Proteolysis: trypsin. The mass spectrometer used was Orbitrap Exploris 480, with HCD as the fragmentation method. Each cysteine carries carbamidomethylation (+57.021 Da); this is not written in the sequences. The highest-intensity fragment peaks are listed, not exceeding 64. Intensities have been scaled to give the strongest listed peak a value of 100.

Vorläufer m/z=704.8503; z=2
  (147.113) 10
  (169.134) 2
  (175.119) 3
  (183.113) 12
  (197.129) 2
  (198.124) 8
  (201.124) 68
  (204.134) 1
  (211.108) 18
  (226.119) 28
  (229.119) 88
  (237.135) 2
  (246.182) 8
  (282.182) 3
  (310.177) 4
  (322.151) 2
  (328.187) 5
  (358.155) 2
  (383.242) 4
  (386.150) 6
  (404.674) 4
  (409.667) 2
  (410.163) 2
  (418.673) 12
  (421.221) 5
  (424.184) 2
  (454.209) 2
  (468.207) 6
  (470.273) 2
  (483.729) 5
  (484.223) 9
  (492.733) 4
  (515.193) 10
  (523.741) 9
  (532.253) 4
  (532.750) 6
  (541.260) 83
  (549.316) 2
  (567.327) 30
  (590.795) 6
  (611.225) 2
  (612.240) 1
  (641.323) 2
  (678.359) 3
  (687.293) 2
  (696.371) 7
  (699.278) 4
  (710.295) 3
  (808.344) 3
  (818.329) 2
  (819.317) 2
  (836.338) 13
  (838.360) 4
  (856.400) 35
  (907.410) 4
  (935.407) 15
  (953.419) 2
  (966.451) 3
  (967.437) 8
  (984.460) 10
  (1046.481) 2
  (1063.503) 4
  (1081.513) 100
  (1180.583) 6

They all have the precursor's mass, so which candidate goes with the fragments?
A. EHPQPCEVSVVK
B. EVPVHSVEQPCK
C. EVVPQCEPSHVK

C

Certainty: 99%
Fragment ions: 147.11 -> y1+, 246.18 -> y2+, 383.24 -> y3+, 470.27 -> y4+, 567.33 -> y5+, 696.37 -> y6+, 856.40 -> y7+, 984.46 -> y8+, 492.73 -> y8++, 1081.51 -> y9+, 541.26 -> y9++, 1180.58 -> y10+, 590.80 -> y10++, 229.12 -> b2+, 328.19 -> b3+, 549.32 -> y5-H2O+, 678.36 -> y6-H2O+, 966.45 -> y8-H2O+, 967.44 -> y8-NH3+, 483.73 -> y8-H2O++, 484.22 -> y8-NH3++, 1063.50 -> y9-H2O+, 532.25 -> y9-H2O++, 532.75 -> y9-NH3++, 211.11 -> b2-H2O+, 310.18 -> b3-H2O+, 201.12 -> a2+, 169.13 -> int. VP-CO, 197.13 -> int. VP, 198.12 -> int. PQ-CO, 226.12 -> int. PQ, 237.14 -> int. HV, 322.15 -> int. PSH, 386.15 -> int. PQC, 421.22 -> int. PSHV, 515.19 -> int. PQCE, 699.28 -> int. PQCEPS